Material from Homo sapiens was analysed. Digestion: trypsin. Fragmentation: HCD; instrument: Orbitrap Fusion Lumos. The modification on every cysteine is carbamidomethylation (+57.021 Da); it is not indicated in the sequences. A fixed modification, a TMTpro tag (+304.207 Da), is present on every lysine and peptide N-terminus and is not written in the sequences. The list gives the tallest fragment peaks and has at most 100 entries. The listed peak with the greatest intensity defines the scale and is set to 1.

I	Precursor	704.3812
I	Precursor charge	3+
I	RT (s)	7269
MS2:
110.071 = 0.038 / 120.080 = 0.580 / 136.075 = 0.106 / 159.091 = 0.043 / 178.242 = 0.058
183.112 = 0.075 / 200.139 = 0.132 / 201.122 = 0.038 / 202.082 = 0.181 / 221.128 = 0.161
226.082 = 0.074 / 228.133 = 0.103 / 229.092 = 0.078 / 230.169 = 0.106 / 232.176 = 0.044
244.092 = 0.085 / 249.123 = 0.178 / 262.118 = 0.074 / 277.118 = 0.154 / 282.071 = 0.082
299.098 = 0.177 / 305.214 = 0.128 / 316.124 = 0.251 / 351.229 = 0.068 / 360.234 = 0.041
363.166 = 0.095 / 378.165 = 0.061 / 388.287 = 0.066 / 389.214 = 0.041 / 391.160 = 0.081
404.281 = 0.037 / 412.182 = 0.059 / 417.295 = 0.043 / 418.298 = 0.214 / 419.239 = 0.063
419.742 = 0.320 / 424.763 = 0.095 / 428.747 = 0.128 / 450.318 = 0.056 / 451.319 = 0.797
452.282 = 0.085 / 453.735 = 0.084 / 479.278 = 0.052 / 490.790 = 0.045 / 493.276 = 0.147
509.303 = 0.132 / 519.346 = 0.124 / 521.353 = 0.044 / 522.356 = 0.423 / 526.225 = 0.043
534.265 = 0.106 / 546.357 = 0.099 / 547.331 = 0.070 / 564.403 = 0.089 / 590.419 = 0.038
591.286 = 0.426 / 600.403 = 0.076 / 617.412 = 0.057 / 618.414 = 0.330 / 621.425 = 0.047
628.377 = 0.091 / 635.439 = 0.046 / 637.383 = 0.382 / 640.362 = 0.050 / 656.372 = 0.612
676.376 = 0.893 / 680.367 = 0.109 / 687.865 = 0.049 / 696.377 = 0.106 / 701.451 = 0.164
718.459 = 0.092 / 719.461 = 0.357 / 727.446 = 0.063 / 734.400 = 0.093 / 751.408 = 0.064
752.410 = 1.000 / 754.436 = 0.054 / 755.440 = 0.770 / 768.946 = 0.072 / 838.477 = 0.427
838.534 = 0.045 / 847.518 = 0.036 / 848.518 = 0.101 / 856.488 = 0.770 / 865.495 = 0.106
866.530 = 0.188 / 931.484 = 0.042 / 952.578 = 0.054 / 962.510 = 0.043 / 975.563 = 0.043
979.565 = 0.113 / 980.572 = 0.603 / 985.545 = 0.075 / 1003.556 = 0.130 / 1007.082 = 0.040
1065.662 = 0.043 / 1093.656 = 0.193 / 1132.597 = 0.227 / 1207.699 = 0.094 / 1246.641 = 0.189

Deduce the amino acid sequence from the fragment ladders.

Precursor (3+) at m/z 704.3812: neutral mass 2110.122 Da.

Series: y; read from: C-terminus; start: water plus a proton (19.018):
y1 451.319: +432.301 = K(+304.21)
y2 522.356: +71.037 = A
y3 637.383: +115.027 = D
y4 752.410: +115.027 = D
y5 865.495: +113.085 = L/I
Gap between the last y ion and the whole peptide (MH+): 1245.63 = an unresolved gap

From the N-terminus, the b series, with one proton (1.007) as its origin:
b1 452.282: +451.275 = F with the terminal +304.21
b2 509.303: +57.021 = G
b3 656.372: +147.069 = F
b4 755.440: +99.068 = V
b5 856.488: +101.048 = T
b6 1003.556: +147.068 = F
b7 1132.597: +129.041 = E
b8 1246.641: +114.044 = N

Calculated mass 2110.123 Da; matched peptide FGFVTFENIDDAK. Caveat: nothing in these steps tells L from I.

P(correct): 0.99
Peak labels: 451.319 (y1) | 522.356 (y2) | 637.383 (y3) | 752.410 (y4) | 865.495 (y5) | 452.282 (b1) | 509.303 (b2) | 656.372 (b3) | 755.440 (b4) | 856.488 (b5) | 1003.556 (b6) | 1132.597 (b7) | 1246.641 (b8) | 734.400 (y4-H2O) | 962.510 (y6-NH3) | 838.477 (b5-H2O) | 985.545 (b6-H2O) | 628.377 (a3) | 727.446 (a4) | 975.563 (a6) | 183.112 (int. VT-H2O) | 200.139 (int. NI-CO) | 201.122 (int. VT) | 221.128 (int. TF-CO) | 226.082 (int. EN-H2O) | 228.133 (int. NI) | 244.092 (int. EN) | 249.123 (int. TF) | 277.118 (int. FE) | 378.165 (int. TFE) | 391.160 (int. FEN) | 120.080 (imm. F) | 305.214 (tag ion)